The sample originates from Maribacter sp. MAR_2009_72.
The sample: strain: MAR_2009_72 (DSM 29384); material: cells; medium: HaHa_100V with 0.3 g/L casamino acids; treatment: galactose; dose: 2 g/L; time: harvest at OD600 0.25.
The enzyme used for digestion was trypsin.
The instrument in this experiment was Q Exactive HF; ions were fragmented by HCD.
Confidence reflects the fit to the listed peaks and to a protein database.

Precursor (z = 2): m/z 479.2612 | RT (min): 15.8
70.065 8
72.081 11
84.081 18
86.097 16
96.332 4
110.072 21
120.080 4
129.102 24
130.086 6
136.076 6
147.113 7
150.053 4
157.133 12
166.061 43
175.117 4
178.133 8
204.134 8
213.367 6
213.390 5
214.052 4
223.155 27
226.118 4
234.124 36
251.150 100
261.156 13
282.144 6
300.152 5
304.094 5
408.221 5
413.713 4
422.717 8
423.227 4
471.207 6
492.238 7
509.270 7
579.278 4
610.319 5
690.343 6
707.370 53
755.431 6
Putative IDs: {"LHPTTFNK": 0.99}
Molecular formula: C44H68N12O12; Calculated monoisotopic mass: 956.5080 Da; Mass error: -0.1 ppm; Bond coverage: 7 of 7; Precursor neutral mass: 956.508 Da; Residues whose order the peaks leave open: none
Ion assignments: 70.065 (imm. P); 84.081 (imm. K-NH3); 86.097 (imm. L/I); 110.072 (imm. H); 120.080 (imm. F); 129.102 (y1-H2O+); 130.086 (y1-NH3+); 147.113 (y1+); 223.155 (a2+); 251.150 (b2+); 261.156 (y2+); 408.221 (y3+); 413.713 (y7-H2O++); 422.717 (y7++); 492.238 (y4-NH3+); 509.270 (y4+); 610.319 (y5+); 690.343 (y6-NH3+); 707.370 (y6+)